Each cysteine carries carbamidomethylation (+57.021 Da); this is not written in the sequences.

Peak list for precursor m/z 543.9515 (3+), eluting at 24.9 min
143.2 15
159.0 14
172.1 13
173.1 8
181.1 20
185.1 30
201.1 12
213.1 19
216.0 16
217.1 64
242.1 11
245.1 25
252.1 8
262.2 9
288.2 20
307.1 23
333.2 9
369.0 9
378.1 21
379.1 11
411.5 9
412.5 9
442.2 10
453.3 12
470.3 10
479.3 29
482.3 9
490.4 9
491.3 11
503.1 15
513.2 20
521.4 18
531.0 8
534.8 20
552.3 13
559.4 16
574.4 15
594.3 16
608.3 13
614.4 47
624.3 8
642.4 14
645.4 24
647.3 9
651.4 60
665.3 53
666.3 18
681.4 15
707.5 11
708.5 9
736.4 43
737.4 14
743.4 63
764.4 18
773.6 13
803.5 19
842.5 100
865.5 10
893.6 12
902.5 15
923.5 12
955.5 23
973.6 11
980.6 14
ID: SAGLPSHSSVISQHSK(+8.01)
P(correct): 0.99
Error: -2.2 ppm
Peak annotations: y12^2 651.4, y14^2 736.4, b6 513.2, y10^2 559.4, y5 594.3, b3 216.0, y9 980.6, b2 159.0, y8 893.6, b10 923.5, y2 242.1, y6 707.5

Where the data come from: The sample material stems from Homo sapiens. The study maps the human mitochondrial TOM complex interactome and identifies TRABD as a new interactor. In this dataset, HEK293 cells were treated with TRABD siRNA or non-targeting siRNA, SILAC labelled, and lysates were mixed to measure the effect of TRABD knockdown on the cellular proteome, in four biological replicates with a label switch. Recorded for this sample: strain: HEK293 Flp-In T-REx; material: whole cell lysate; medium: SILAC DMEM high glucose with 10% dialyzed FBS; time: 72 h after siRNA transfection; silac mix: TRABD siRNA versus non-targeting siRNA. The protein sample was treated with trypsin for digestion. These are HCD spectra acquired on Orbitrap Ascend. Expect fragment mass errors of up to 0.5 m/z.